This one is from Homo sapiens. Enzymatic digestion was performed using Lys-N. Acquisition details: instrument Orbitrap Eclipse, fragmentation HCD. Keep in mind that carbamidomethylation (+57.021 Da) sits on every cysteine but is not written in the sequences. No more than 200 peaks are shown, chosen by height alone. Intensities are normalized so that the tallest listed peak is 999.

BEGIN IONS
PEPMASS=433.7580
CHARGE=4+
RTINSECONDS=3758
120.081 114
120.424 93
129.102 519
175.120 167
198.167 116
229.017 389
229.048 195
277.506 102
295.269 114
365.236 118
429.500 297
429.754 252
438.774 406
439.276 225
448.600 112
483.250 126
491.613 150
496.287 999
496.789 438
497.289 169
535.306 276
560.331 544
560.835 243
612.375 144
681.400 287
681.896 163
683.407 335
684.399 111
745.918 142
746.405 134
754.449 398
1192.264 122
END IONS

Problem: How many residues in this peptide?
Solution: Length: 14 residues.

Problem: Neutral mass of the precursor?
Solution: By the relation M = (m/z − 1.00728) × 4, M is 1731.003 Da.

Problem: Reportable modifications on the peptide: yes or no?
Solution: No, none.

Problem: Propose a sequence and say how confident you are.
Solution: KIEEIKDFLLTARR
Conf.: near certain, 99%

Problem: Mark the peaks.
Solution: y1 175.120; y6++ 365.236; y7++ 438.774; y8++ 496.287; y9++ 560.331; y11++ 681.400; y12++ 745.918; y13+++ 535.306; b4-NH3 483.250; precursor-NH3++++ 429.500; immonium F 120.081; precursor-NH3++++ isotope 429.754; y7++ isotope 439.276; y8++ isotope 496.789; y8++ 2nd isotope 497.289; y9++ isotope 560.835; y11++ isotope 681.896